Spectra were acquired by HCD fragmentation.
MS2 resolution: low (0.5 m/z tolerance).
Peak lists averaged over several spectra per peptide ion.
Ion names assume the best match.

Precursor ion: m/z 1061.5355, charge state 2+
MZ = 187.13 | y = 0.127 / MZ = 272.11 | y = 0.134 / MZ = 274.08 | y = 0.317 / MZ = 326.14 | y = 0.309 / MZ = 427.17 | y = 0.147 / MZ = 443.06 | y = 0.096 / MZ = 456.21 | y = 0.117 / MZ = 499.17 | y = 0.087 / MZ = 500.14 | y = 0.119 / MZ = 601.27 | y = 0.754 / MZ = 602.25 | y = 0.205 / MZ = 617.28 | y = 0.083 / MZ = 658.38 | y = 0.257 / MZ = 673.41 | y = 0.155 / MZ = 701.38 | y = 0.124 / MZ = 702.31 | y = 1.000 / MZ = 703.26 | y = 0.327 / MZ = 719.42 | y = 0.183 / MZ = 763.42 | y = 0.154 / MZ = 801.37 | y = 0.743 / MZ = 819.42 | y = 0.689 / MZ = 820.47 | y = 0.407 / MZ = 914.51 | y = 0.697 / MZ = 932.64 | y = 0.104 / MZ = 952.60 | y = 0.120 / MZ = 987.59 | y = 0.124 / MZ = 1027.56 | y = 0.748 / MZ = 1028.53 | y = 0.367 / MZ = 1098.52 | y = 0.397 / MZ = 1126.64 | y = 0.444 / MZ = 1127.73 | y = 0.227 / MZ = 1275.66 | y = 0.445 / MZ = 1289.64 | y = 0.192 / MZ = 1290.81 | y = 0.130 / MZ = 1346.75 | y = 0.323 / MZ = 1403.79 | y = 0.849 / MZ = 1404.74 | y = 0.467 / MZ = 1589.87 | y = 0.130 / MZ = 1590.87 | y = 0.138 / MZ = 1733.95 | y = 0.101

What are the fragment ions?
274.08: y2 +VR
601.27: y5 +PTE
702.31: y6 +T
801.37: y7 +V
914.51: y8 +I
1027.56: y9 +L
1126.64: y10 +V
1289.64: y11 +Y
1346.75: y12 +G
1403.79: y13 +G
1589.87: y14 +W
1733.95: y16 +SG
719.42: b6
602.25: y5 isotope
703.26: y6 isotope
1028.53: y9 isotope
1127.73: y10 isotope
1290.81: y11 isotope
1404.74: y13 isotope
1590.87: y14 isotope

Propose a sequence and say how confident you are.
* DC(cam)LSGWGGYVLIVTPTEVR 99%

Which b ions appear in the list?
b6.

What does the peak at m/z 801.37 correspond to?
m/z 801.37 is identified as y7, representing the last 7 residues (VTPTEVR), charge 1+.

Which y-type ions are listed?
y2, y5, y6, y7, y8, y9, y10, y11, y12, y13, y14 and y16.

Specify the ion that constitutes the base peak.
The ion at m/z 702.31 is y6, corresponding to the last 6 residues (TPTEVR), charge 1+.